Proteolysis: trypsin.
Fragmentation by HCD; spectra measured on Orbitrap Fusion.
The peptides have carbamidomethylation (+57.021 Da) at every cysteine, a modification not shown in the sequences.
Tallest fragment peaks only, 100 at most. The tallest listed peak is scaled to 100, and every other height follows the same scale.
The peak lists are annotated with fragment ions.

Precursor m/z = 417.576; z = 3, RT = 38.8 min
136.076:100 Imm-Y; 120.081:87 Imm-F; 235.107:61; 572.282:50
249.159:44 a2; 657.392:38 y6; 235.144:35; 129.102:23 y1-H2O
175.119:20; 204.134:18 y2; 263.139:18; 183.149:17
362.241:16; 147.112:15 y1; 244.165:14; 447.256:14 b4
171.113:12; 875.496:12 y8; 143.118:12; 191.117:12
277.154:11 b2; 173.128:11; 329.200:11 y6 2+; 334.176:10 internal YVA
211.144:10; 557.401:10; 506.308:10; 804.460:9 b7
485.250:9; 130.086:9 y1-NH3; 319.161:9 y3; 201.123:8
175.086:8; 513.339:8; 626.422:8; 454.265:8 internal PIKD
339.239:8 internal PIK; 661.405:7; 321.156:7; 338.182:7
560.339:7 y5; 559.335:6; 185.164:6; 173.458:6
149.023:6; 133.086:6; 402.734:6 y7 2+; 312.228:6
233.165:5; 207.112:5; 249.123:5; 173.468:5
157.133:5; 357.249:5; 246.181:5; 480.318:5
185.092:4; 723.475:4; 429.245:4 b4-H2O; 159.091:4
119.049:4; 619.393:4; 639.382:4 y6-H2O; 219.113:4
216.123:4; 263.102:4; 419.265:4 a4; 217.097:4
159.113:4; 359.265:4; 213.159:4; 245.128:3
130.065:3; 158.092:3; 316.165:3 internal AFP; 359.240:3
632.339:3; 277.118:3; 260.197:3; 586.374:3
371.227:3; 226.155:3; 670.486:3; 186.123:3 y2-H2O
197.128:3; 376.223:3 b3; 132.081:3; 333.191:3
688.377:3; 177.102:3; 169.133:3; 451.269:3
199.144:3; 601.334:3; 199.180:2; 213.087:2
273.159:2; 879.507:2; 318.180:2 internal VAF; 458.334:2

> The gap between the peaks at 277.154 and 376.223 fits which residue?
The distance between the peaks is 99.069, which fits the residue mass of valine (V), 99.068.

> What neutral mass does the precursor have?
By the relation M = (m/z − 1.00728) × 3, M is 1249.706 Da.

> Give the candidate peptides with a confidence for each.
IYVAFPIKDGK
Est. probability: 99%